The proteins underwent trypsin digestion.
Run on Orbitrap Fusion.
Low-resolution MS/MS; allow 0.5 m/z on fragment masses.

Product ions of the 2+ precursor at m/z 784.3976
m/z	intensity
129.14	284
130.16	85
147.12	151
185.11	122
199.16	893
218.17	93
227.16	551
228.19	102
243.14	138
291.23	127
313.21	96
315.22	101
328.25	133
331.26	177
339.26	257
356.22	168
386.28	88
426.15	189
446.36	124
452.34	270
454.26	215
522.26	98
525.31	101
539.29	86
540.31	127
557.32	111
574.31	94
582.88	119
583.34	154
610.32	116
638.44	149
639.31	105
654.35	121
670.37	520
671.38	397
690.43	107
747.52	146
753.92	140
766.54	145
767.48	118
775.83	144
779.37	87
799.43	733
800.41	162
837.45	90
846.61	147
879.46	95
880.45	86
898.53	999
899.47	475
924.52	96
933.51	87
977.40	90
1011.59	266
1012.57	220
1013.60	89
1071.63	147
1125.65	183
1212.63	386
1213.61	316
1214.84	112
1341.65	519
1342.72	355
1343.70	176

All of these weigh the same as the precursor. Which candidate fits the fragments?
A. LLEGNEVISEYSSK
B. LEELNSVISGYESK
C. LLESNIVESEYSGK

It's C: LLESNIVESEYSGK. Matching b and y ions: 6 for A, 5 for B and 15 for C.

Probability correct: 99%
Matched peaks: 898.53 -> y8 or b8 | 199.16 -> a2 | 799.43 -> y7 | 227.16 -> b2 | 670.37 -> y6 | 1341.65 -> y12 | 1212.63 -> y11 | 1342.72 -> y12 13C | 1213.61 -> y11 13C | 129.14 -> y1-H2O | 1011.59 -> y9 | 454.26 -> y4 | 1125.65 -> y10 | 356.22 -> b3 | 800.41 -> y7 13C | 583.34 -> y5 | 147.12 -> y1 | 328.25 -> a3 | 291.23 -> y3 | 540.31 -> b5-NH3 | 557.32 -> b5 | 539.29 -> b5-H2O